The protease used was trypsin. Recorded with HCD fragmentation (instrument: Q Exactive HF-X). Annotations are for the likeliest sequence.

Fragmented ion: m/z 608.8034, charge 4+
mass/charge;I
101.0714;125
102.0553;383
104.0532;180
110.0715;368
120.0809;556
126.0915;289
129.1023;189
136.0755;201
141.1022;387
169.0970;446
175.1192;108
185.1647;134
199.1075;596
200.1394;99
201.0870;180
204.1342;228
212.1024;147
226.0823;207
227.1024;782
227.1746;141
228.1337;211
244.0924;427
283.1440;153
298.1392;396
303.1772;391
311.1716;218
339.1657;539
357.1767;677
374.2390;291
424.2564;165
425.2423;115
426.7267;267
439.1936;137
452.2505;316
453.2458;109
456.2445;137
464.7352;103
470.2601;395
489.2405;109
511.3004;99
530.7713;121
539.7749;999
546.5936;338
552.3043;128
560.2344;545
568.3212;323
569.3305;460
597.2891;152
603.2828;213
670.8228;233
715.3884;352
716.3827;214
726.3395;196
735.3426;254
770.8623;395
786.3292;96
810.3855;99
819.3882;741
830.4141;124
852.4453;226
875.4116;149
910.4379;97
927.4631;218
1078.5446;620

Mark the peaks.
mz,ion
204.1342,y2
374.2390,y3
511.3004,y4
568.3212,y5
715.3884,y6
852.4453,y7
426.7267,y7 2+
1078.5446,y9
539.7749,y9 2+
597.2891,y10 2+
670.8228,y11 2+
735.3426,y12 2+
770.8623,y13 2+
819.3882,y14 2+
546.5936,y14 3+
244.0924,b2
357.1767,b3
470.2601,b4
569.3305,b5
129.1023,y1-H2O
530.7713,y9-H2O 2+
726.3395,y12-H2O 2+
810.3855,y14-H2O 2+
226.0823,b2-H2O
339.1657,b3-H2O
452.2505,b4-H2O
552.3043,b5-NH3
102.0553,a1
141.1022,internal PA-CO
169.0970,internal PA
199.1075,internal PE-CO
200.1394,internal NL-CO
201.0870,internal AE
227.1024,internal PE
227.1746,internal LL
228.1337,internal NL
298.1392,internal EPA
560.2344,internal PAEFD
110.0715,Imm-H
120.0809,Imm-F
126.0915,Imm-K(ac)-NH3

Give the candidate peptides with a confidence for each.
ENLLVPEPAEFDPEHFGHK(+42.01)GK
Match confidence: confident, 99%
Alternative assignments: none

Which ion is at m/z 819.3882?
m/z 819.3882 is y14 2+: the last 14 residues (PAEFDPEHFGHKGK), charge 2+.